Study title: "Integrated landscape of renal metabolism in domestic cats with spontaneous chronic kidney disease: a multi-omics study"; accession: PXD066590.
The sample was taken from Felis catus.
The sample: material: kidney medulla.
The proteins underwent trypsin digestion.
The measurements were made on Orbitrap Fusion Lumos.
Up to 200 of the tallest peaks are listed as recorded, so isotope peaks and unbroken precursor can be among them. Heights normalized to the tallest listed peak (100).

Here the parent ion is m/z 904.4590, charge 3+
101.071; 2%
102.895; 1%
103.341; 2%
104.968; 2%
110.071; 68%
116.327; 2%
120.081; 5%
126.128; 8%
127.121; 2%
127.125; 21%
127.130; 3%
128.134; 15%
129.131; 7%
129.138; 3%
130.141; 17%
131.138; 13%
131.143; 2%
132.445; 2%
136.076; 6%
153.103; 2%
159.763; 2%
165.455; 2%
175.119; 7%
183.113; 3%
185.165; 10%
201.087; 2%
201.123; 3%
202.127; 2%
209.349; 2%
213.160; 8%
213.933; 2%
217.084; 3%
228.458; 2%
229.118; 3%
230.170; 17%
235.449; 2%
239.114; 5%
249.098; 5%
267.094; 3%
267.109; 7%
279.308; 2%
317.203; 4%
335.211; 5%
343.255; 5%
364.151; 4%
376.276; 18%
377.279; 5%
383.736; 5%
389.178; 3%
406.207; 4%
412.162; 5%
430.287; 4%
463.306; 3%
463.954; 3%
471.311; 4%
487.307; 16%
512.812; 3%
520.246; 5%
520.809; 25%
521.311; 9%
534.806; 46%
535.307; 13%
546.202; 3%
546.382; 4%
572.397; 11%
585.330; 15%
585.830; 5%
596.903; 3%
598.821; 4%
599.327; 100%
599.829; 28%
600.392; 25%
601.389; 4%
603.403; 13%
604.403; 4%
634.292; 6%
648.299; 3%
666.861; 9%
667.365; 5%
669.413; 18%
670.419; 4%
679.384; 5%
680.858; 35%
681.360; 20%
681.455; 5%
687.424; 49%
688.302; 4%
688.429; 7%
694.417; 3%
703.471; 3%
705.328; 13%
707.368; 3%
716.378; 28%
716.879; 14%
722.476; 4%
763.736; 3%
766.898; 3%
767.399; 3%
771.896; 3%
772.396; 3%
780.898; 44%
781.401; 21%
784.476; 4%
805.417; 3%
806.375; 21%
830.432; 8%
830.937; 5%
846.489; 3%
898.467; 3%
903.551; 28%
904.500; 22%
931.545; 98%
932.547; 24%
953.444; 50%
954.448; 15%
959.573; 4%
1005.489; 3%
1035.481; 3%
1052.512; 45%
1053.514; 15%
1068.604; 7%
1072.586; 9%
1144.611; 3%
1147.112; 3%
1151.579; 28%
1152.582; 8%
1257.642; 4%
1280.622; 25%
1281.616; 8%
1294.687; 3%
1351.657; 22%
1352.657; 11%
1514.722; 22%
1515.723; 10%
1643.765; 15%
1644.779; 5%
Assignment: (tmt)-SLGISPFHEYAEVVFTANNSGSR
Probability correct: 99%
Other candidates: n/a
Mods: a TMT 6/10/11-plex tag on the N-terminus
Formula: C118[13C]4H184N31[15N]O38
Precursor error: -0.1 ppm
Source protein: Transthyretin (TTR, M3WEV9)
Residues whose order the peaks leave open: S20-S22
Peak identities:
  110.071 Imm-H
  120.081 Imm-F
  126.128 reporter ion
  127.121 reporter ion
  127.125 reporter ion
  127.130 reporter ion
  128.134 reporter ion
  129.131 reporter ion
  129.138 reporter ion
  130.141 reporter ion
  131.138 reporter ion
  131.143 reporter ion
  136.076 Imm-Y
  175.119 y1
  183.113 internal IS-H2O
  201.087 internal AE
  201.123 internal IS
  229.118 internal EV
  230.170 intact tag
  239.114 internal HE-CO
  249.098 internal HE-H2O
  267.109 internal HE
  317.203 b1
  364.151 internal EYA
  389.178 y4-NH3
  406.207 y4
  430.287 b2
  487.307 b3
  520.246 y5
  534.806 b8++
  535.307 b8++ iso1
  572.397 a4
  599.327 b9++
  599.829 b9++ iso1
  600.392 b4
  634.292 y6
  669.413 b5-H2O
  670.419 b5-H2O iso1
  680.858 b10++
  681.360 b10++ iso1
  687.424 b5
  688.302 y7-NH3
  688.429 b5 iso1
  705.328 y7
  707.368 b11-H2O++
  716.378 b11++
  716.879 b11++ iso1
  771.896 b12-H2O++
  772.396 b12-H2O++ iso1
  780.898 b12++
  781.401 b12++ iso1
  784.476 b6
  806.375 y8
  830.432 b13++
  830.937 b13++ iso1
  903.551 a7
  931.545 b7
  932.547 b7 iso1
  953.444 y9
  954.448 y9 iso1
  1035.481 y10-NH3
  1052.512 y10
  1053.514 y10 iso1
  1068.604 b8
  1151.579 y11
  1152.582 y11 iso1
  1280.622 y12
  1281.616 y12 iso1
  1351.657 y13
  1352.657 y13 iso1
  1514.722 y14
  1515.723 y14 iso1
  1643.765 y15
  1644.779 y15 iso1